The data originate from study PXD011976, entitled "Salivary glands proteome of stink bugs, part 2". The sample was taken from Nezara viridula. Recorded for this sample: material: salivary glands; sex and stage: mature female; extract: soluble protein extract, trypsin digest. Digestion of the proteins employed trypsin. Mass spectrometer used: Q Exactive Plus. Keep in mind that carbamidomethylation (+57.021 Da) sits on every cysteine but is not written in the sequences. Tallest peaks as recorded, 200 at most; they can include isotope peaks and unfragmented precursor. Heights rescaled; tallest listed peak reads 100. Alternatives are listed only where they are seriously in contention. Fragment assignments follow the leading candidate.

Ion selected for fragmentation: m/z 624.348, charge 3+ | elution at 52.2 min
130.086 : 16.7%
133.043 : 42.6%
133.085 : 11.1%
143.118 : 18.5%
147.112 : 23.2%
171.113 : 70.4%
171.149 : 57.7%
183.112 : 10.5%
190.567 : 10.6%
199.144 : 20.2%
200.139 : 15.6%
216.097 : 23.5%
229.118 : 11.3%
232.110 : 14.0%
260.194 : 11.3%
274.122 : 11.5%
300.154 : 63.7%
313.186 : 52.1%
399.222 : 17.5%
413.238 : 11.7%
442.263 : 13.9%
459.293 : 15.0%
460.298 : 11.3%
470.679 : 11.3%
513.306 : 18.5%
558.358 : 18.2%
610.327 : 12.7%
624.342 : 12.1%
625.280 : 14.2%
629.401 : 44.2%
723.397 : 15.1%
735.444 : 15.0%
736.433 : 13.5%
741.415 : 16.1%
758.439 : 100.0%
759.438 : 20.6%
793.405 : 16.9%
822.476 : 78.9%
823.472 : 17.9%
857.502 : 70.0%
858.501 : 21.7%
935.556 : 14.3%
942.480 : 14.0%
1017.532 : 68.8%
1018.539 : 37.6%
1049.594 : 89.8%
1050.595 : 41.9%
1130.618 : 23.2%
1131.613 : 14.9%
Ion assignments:
mz,ion
758.439,y7
171.113,b2
857.502,y8
1017.532,y9
300.154,b3
313.186,int. QAI
629.401,y6
133.043,immonium C(cam)
1018.539,y9 isotope
1130.618,y10
147.112,y1
858.501,y8 isotope
759.438,y7 isotope
143.118,a2
558.358,y5
399.222,b4
130.086,y1-NH3
741.415,b7
723.397,b7-H2O
459.293,y4
1131.613,y10 isotope
442.263,y4-NH3
624.342,precursor^3
413.238,int. AEVL
274.122,int. IC
260.194,y2
229.118,int. EV
Leading candidate: VAEVLTQICVEAVQAIK - 99%
Elemental formula: C82H143N21O26S
Monoisotopic mass: 1870.0234 Da
Bond coverage: 12 of 16
Residues the ladder does not order: V1-A2, L5-Q7, Q14-A15